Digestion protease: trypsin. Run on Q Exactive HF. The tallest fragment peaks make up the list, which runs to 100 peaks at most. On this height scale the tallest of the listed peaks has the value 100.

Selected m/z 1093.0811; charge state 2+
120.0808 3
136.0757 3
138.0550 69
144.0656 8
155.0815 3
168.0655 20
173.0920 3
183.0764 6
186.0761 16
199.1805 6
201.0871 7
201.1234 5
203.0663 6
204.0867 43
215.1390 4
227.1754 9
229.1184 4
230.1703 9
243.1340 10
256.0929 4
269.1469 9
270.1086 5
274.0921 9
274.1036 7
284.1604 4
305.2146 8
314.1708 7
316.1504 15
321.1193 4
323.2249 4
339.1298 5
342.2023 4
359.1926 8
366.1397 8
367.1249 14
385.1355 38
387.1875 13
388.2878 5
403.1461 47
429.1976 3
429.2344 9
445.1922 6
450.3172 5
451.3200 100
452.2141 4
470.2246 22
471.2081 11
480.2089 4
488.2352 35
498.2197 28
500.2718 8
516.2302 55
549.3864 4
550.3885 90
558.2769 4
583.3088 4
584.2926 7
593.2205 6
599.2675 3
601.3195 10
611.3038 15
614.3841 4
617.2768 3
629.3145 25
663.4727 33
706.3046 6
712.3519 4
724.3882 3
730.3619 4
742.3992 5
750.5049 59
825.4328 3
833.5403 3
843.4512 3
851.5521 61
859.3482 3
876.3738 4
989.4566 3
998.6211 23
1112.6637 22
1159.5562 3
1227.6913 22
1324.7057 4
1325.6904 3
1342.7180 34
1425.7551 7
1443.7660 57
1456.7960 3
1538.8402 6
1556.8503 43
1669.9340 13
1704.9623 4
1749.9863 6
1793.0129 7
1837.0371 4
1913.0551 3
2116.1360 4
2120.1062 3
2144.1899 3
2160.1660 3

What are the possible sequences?
EASDIILTDDNFTSIVK[TMTpro]
Est. probability: 99%

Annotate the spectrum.
120.0808 = immonium F; 173.0920 = a2; 183.0764 = b2-H2O; 199.1805 = internal-II-CO; 201.0871 = b2; 201.1234 = internal-SI; 203.0663 = internal-SD; 215.1390 = internal-LT; 227.1754 = internal-II; 229.1184 = internal-DI; 256.0929 = internal-ASD-H2O; 270.1086 = b3-H2O; 274.1036 = internal-ASD; 305.2146 = whole tag; 316.1504 = internal-SDI; 342.2023 = internal-DII; 385.1355 = b4-H2O; 387.1875 = internal-ASDI; 403.1461 = b4; 429.2344 = internal-SDII; 445.1922 = internal-LTDD; 451.3200 = y1; 488.2352 = a5; 498.2197 = b5-H2O; 516.2302 = b5; 550.3885 = y2; 601.3195 = a6; 611.3038 = b6-H2O; 629.3145 = b6; 663.4727 = y3; 724.3882 = b7-H2O; 742.3992 = b7; 750.5049 = y4; 825.4328 = b8-H2O; 833.5403 = y5-H2O; 843.4512 = b8; 851.5521 = y5; 998.6211 = y6; 1112.6637 = y7; 1227.6913 = y8; 1324.7057 = y9-H2O; 1325.6904 = y9-NH3; 1342.7180 = y9; 1425.7551 = y10-H2O; 1443.7660 = y10; 1538.8402 = y11-H2O; 1556.8503 = y11; 1669.9340 = y12

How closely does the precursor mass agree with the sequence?
-0.5 ppm, based on a calculated m/z of 1093.0816.